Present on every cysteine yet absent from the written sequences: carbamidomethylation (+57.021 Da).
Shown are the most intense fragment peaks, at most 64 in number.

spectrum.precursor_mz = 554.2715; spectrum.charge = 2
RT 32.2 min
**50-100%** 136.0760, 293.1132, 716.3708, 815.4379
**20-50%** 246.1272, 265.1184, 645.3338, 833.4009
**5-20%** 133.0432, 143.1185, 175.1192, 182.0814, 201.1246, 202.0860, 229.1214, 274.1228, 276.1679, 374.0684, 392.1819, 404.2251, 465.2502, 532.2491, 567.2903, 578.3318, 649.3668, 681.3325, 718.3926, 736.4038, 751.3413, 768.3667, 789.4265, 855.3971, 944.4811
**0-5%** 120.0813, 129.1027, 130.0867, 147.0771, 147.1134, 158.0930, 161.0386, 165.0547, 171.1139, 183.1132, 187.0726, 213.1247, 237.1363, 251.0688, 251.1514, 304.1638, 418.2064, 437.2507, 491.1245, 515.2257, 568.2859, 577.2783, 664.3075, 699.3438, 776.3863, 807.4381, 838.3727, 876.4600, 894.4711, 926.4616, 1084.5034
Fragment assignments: 175.1192 = y1, 304.1638 = y2, 418.2064 = y3, 532.2491 = y4, 645.3338 = y5, 716.3708 = y6, 815.4379 = y7, 944.4811 = y8, 293.1132 = b2, 392.1819 = b3, 158.0930 = y1-NH3, 515.2257 = y4-NH3, 699.3438 = y6-NH3, 265.1184 = a2, 143.1185 = int(VA-CO), 171.1139 = int(VA), 136.0760 = imm. Y
Best hit: YEVALNNER, probability 99%
Mods: none; Molecular formula: C47H74N14O17; Theoretical neutral mass: 1106.5356 Da; Precursor error: -6.5 ppm; Explained intensity: 58%; Stretches of unproven order: none
Likely also present: VEVHIASASSNYQTR/3 at m/z 554.61, with 276.1679 = y2, 404.2251 = y3, 465.2502 = b4, 567.2903 = y4, 578.3318 = b5, 649.3668 = b6, 681.3325 = y5, 736.4038 = b7, 768.3667 = y6, 807.4381 = b8, 855.3971 = y7, 894.4711 = b9, 1084.5034 = y10

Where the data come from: The study's record names Lathyrus oleraceus and Aspergillus oryzae RIB40. The study asks how spore inoculum size affects solid-state fermentation of whole yellow pea by Aspergillus oryzae, grown for 7 days. Aqueous extracts of colonized peas from different inoculum sizes were compared by secretome proteomics, alongside enzyme assays, colonization, biomass loss and sporulation. Conditions of this sample: material: aqueous extract of colonized pea; time: 7 days; medium: whole yellow pea (solid-state fermentation). Enzymatic digestion was performed using trypsin. For these measurements the instrument was Orbitrap Exploris 480.